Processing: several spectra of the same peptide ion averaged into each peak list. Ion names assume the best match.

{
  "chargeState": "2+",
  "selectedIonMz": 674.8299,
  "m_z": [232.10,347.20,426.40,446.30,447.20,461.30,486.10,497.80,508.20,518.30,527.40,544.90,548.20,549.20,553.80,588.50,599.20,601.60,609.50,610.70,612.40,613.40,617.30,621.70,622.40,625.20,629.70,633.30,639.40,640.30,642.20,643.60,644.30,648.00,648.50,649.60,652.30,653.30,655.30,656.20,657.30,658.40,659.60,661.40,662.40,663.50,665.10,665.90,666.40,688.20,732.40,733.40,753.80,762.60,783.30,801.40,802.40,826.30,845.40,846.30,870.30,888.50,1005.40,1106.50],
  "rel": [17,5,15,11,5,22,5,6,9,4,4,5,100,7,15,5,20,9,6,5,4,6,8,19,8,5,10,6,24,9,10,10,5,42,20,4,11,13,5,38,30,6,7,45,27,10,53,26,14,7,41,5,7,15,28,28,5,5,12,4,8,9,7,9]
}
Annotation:
y5+	548.20
y6+	661.40
y7+	732.40
b7+	801.40
b7-H2O+	783.30
y4+	461.30
b5-H2O+	599.20
y2+	232.10
y10++	553.80
y8+	845.40
y10+	1106.50
b8+	888.50
b5+	617.30
b6+	688.20
y5+ isotope	549.20
y9+	1005.40
b4-H2O+	486.10
y7+ isotope	733.40
y6-NH3+	644.30
y3+	347.20
b7+ isotope	802.40
y8+ isotope	846.30
Proposed sequence: EITC(cam)LAISNDGR
Chance of being right: 99%
Close rivals: none
Chemical formula: C54H93N17O21S; Theoretical neutral mass: 1347.6453 Da; Matched intensity: 43%; Backbone bonds with an ion: 9 of 11; From protein: Uncharacterized WD repeat-containing protein C2E1P5.05 (SPAC2E1P5.05, Q9P7C0)

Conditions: The biological material was derived from Schizosaccharomyces pombe. The fragments were produced by CID. Fragments were measured at unit resolution, so match them within 0.5 m/z.